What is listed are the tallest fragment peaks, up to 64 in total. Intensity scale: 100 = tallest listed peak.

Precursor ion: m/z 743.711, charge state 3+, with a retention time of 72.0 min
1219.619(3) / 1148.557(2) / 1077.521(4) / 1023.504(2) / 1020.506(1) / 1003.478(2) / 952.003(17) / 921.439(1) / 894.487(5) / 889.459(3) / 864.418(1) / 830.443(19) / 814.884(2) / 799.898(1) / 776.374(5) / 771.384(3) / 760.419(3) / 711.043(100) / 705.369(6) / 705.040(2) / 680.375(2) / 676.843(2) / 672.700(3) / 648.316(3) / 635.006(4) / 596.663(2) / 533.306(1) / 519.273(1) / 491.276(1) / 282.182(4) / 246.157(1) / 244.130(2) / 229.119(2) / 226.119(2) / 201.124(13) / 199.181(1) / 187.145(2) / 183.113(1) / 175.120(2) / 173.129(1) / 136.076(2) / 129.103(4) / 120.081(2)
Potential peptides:
1) VTVLSMGPPQAAGMLQEC(cam)IAR [confident]
Intensity explained: 19%
Peak labels: a2 = 173.13; y1 = 175.12; b2-H2O = 183.11; b2 = 201.12; y2 = 246.16; b3-H2O = 282.18; y4 = 519.27; y5 = 648.32; y14^2 = 771.38; y6 = 776.37; y15^2 = 799.90; y7 = 889.46; y8-NH3 = 1003.48; y8 = 1020.51; y9 = 1077.52; y10 = 1148.56

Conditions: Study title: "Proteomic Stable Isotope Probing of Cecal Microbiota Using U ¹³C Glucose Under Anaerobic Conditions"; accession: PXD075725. The protease here was trypsin. Precursors were fragmented using HCD; instrument: Orbitrap Fusion Lumos.